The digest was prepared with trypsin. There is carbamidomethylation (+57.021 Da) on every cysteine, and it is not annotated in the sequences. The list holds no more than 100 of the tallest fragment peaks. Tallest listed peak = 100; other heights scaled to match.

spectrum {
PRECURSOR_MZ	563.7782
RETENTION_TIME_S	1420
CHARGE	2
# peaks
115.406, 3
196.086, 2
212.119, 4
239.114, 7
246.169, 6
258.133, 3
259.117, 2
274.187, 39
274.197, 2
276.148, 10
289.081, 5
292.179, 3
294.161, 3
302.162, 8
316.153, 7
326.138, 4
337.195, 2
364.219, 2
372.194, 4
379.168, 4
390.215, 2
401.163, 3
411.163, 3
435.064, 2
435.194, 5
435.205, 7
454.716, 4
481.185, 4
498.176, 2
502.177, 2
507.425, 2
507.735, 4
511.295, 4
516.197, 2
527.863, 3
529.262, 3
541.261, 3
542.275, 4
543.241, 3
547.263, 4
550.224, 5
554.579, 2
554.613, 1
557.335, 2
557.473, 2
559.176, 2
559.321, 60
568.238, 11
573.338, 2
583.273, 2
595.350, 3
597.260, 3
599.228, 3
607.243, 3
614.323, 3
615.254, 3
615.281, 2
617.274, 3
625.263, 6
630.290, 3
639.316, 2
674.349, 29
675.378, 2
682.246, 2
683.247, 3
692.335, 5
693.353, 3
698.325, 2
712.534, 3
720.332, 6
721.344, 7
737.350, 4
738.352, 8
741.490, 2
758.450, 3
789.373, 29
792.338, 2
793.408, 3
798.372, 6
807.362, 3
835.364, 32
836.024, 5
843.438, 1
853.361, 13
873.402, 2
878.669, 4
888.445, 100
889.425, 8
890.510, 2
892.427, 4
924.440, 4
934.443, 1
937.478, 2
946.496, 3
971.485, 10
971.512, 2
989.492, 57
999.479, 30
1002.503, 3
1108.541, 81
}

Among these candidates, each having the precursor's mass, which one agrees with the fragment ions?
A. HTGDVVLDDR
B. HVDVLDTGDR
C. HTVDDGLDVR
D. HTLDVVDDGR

Choice C, HTVDDGLDVR.

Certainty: almost certain
Annotated peaks:
y2+ +VR 274.187
y5+ +GLD 559.321
y6+ +D 674.349
y7+ +D 789.373
y8+ +V 888.445
y9+ +T 989.492
b2+ +HT 239.114
b5+ +VDD 568.238
b6+ +G 625.263
b7+ +L 738.352
b8+ +D 853.361
y9-H2O+ 971.485
b4-H2O+ 435.194
b5-H2O+ 550.224
b6-H2O+ 607.243
b7-H2O+ 720.332
b8-H2O+ 835.364
a6+ 597.260
int TVD 316.153